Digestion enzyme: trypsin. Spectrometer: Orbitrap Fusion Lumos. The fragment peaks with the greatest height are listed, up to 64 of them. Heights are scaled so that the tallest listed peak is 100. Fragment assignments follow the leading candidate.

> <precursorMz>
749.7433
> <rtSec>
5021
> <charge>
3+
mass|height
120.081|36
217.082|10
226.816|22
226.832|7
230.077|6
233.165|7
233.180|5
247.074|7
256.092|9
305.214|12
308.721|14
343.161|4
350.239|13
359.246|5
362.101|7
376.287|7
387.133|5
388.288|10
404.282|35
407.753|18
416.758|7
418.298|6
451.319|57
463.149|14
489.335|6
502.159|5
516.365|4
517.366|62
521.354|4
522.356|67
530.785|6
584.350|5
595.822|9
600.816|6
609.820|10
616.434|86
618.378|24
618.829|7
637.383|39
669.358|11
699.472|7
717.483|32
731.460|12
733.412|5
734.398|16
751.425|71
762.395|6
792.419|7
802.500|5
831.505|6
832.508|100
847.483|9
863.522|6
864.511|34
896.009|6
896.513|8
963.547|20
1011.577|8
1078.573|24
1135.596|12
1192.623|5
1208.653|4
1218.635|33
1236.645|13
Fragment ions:
451.32	y1
522.36	y2
637.38	y3
751.43	y4
864.51	y5
1011.58	y6
404.28	b1
517.37	b2
616.43	b3
717.48	b4
832.51	b5
963.55	b6
1078.57	b7
1135.60	b8
1236.65	b9
733.41	y4-H2O
734.40	y4-NH3
847.48	y5-NH3
699.47	b4-H2O
1218.64	b9-H2O
376.29	a1
1208.65	a9
217.08	int(TD)
230.08	int(ND)
247.07	int(DM)
343.16	int(LND)
362.10	int(DMD)
463.15	int(TDMD)
120.08	imm(F)
305.21	tag ion
Call: [+304.2071]-VIVTDMDGTFLNDAK[+304.2071]
Posterior probability: 0.99
Monoisotopic mass: 2246.2114 Da
Share of listed intensity explained: 74%
Bond coverage: 14 of 14
Measured neutral mass: 2246.208 Da